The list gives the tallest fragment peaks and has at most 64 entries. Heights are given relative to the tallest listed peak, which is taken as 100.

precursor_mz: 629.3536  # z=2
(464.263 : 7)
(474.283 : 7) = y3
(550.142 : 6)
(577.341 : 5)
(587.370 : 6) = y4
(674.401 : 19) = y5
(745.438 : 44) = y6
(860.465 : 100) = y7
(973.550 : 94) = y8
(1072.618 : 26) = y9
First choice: ANVLDASILWR
P(correct): 99%
Also possible: none
Formula: C57H92N16O16; Monoisotopic mass: 1256.6877 Da; Precursor error: +3.9 ppm; Matched intensity: 94%; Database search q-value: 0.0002

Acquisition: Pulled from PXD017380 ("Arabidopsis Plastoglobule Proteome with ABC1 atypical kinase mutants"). Source species: Arabidopsis thaliana. Conditions of this sample: strain: Col-0; time: 2.5 weeks growth; medium: soil, 16 hour photoperiod. The proteins underwent trypsin digestion. For these measurements the instrument was Q Exactive.